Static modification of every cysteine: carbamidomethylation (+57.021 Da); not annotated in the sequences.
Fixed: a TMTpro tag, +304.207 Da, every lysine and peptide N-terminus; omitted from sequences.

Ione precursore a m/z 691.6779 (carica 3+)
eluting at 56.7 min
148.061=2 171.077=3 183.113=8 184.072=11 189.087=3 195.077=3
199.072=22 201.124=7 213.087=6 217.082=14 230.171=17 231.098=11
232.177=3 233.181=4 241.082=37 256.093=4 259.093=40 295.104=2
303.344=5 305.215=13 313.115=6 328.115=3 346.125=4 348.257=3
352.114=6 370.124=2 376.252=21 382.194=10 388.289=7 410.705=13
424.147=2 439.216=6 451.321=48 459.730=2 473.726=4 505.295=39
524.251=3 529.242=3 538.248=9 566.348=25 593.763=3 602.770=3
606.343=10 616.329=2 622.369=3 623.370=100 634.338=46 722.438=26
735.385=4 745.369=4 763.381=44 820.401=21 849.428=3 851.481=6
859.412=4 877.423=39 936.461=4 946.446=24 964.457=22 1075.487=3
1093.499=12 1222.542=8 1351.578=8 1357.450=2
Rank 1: AEEEGGSEEEVGDK
Confidence: 0.99
Not ruled out: none
Modifications: only the fixed ones; Intensity explained: 81%; Backbone bonds with an ion: 13 of 13; From protein: Neurofilament medium polypeptide (Nefm, P12839); Neutral mass: 2072.012 Da; Order not shown by the fragments: none
Peak annotations: 623.370 y3 | 451.321 y1 | 634.338 b3 | 763.381 b4 | 259.093 int EE | 877.423 b6 | 505.295 b2 | 241.082 int EE-H2O | 722.438 y4 | 566.348 y2 | 946.446 b7-H2O | 199.072 int SE-H2O | 964.457 b7 | 820.401 b5 | 376.252 b1 | 217.082 int SE | 305.215 tag ion | 1093.499 b8 | 231.098 int EE-CO | 606.343 a3 | 1222.542 b9 | 1351.578 b10 | 851.481 y5 | 745.369 b4-H2O | 346.125 int SEE | 735.385 a4 | 859.412 b6-H2O | 936.461 a7 | 189.087 int SE-CO | 849.428 a6 | 1075.487 b8-H2O | 348.257 a1 | 328.115 int SEE-H2O | 616.329 b3-H2O

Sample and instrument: The sample analysed here came from Rattus norvegicus. Sample details: material: whole brain. The digesting enzyme was trypsin. Measured on Orbitrap Fusion (HCD).